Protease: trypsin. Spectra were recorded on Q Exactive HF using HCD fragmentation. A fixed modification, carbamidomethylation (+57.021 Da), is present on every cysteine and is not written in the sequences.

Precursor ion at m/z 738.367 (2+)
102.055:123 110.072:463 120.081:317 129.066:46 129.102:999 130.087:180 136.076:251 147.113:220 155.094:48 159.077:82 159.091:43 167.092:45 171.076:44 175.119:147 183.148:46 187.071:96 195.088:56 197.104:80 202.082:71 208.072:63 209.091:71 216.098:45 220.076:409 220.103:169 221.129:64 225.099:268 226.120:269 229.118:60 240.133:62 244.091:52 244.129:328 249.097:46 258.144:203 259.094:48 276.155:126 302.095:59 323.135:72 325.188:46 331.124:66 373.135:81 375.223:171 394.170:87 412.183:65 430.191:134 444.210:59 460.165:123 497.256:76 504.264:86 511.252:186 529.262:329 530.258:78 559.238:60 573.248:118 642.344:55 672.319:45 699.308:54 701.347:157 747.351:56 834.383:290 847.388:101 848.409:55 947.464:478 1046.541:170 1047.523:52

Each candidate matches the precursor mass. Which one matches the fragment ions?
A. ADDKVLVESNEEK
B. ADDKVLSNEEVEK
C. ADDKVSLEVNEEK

Choice B (ADDKVLSNEEVEK).

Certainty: 0.99
Fragment matches:
m/z 102.055: immonium E
m/z 129.102: y1-H2O
m/z 130.087: y1-NH3
m/z 147.113: y1
m/z 159.077: a2
m/z 187.071: b2
m/z 258.144: y2-H2O
m/z 276.155: y2
m/z 302.095: b3
m/z 331.124: internal-SNE
m/z 373.135: internal-NEE
m/z 375.223: y3
m/z 412.183: b4-H2O
m/z 430.191: b4
m/z 444.210: internal-LSNE
m/z 460.165: internal-SNEE
m/z 504.264: y4
m/z 511.252: b5-H2O
m/z 529.262: b5
m/z 642.344: b6
m/z 747.351: y6
m/z 834.383: y7
m/z 947.464: y8
m/z 1046.541: y9